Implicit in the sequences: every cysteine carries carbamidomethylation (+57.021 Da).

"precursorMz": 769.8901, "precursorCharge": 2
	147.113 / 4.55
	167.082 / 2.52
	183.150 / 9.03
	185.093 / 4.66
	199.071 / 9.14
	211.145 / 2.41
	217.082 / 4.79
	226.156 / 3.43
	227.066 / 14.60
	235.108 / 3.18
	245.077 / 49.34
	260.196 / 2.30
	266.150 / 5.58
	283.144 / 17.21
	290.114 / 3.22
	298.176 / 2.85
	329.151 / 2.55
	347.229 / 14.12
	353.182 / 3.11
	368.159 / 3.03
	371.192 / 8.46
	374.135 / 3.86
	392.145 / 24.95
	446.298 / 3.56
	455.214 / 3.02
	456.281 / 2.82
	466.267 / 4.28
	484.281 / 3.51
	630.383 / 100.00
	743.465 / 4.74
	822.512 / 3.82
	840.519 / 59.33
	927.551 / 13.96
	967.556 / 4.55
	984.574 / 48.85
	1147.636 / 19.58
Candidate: EDFYGSPIPSVSLK, near certain, 99%
Modifications: none; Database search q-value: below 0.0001; Source protein: Adhesion G protein-coupled receptor E5 (Adgre5, Q9Z0M6); Observed mass: 1537.766 Da; Order taken from the database: E1-D2, P9-S10
Ions assigned: y6 at 630.383; y8 at 840.519; b2 at 245.077; y10 at 984.574; b3 at 392.145; y11 at 1147.636; b2-18 at 227.066; y3 at 347.229; y9 at 927.551; internal PI-28 at 183.150; internal PSVS at 371.192; a2 at 217.082; y7 at 743.465; internal SP at 185.093; y1 at 147.113; y10-17 at 967.556; b3-18 at 374.135; y8-18 at 822.512; y4 at 446.298; y10-17^2+ at 484.281; internal FYG at 368.159; internal SPI at 298.176; internal SP-18 at 167.082; internal PI at 211.145; y2 at 260.196

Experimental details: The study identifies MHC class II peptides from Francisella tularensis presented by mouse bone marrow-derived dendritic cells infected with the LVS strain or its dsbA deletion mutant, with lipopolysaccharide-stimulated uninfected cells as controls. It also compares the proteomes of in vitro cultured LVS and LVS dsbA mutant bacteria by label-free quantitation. Sample preparation did not include digestion with a protease. MS used: Q Exactive.